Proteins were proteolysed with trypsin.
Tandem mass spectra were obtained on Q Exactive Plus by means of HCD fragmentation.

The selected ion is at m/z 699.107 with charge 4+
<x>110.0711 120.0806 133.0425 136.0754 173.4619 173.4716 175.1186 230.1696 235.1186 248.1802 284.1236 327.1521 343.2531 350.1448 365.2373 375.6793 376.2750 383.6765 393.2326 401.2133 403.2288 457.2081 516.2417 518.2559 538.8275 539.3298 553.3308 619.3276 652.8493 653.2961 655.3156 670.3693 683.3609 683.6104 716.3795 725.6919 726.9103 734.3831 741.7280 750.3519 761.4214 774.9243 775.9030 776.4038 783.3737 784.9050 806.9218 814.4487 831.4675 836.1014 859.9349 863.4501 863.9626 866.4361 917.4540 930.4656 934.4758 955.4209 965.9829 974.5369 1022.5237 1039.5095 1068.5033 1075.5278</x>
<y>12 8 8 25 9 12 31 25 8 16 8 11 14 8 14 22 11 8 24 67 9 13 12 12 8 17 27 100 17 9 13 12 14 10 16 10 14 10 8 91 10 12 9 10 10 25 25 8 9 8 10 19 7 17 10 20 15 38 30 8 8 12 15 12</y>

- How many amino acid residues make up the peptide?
  22 residues long.

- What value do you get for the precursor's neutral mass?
  2792.399 Da, i.e. (m/z − 1.00728) × 4.

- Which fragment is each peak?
  175.1186 is y1 | 403.2288 is y3 | 518.2559 is y4 | 655.3156 is y5 | 783.3737 is y6 | 955.4209 is y8 | 1068.5033 is y9 | 343.2531 is b1 | 553.3308 is b8^2 | 670.3693 is b10^2 | 726.9103 is b11^2 | 806.9218 is b12^2 | 383.6765 is y6-17^2 | 110.0711 is imm. H | 133.0425 is imm. C(cam) | 230.1696 is intact tag

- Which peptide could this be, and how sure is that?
  [+229.1629]-LPTVPRPN[+0.9840]M[+15.9949]SIC[+57.0215]ILGDQHDIDR
Probability: 0.90